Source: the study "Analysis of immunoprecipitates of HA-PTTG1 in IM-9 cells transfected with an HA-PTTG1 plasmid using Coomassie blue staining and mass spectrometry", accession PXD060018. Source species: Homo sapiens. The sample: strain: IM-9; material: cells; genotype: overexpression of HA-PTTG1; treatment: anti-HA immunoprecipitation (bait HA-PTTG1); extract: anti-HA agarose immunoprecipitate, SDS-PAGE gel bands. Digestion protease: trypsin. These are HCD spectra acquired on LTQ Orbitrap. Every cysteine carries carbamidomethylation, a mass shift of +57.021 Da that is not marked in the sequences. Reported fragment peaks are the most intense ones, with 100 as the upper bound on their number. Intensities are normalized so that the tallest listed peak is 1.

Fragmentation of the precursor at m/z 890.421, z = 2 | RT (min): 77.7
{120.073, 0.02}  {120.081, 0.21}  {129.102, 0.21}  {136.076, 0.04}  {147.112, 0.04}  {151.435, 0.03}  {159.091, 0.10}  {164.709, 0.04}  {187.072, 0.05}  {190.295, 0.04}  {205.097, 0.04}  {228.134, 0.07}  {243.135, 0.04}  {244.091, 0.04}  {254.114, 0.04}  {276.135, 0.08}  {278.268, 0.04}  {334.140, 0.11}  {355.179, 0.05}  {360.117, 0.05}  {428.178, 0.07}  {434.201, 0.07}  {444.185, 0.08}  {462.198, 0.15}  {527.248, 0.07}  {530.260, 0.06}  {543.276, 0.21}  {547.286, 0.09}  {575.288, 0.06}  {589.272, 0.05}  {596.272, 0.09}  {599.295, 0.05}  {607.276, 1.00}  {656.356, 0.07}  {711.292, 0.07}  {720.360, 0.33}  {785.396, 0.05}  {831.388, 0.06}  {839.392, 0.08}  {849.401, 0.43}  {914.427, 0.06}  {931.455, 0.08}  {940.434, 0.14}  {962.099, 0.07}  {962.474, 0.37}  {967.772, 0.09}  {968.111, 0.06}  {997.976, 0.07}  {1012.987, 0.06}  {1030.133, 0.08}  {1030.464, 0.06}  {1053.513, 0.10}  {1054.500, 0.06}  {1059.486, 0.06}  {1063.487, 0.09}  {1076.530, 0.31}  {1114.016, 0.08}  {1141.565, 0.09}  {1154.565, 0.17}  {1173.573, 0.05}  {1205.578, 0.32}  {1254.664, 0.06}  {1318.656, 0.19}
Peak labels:
- 147.112: y1
- 607.276: y5
- 720.360: y6
- 849.401: y7
- 1076.530: y9
- 1205.578: y10
- 1318.656: y11
- 276.135: b3
- 462.198: b5
- 575.288: b6
- 931.455: b9
- 1173.573: b11
- 129.102: y1-H2O
- 543.276: y5-CH4SO
- 589.272: y5-H2O
- 831.388: y7-H2O
- 530.260: y9-NH3^2
- 1254.664: y11-CH4SO
- 444.185: b5-H2O
- 914.427: b9-NH3
- 434.201: a5
- 547.286: a6
- 187.072: internal-GE
- 205.097: internal-FG
- 228.134: internal-NI
- 243.135: internal-EI
- 244.091: internal-EN
- 334.140: internal-FGE
- 120.081: immonium F
Sequence: GAFGEIENIELPM(ox)DTK
Confidence: 0.85
Close rivals: something unlisted - 0.15
Mods: oxidation on M13 | Theoretical neutral mass: 1778.8397 Da | Organism: Homo sapiens | Neutral mass: 1778.827 Da | Termini: one end was not made by the enzyme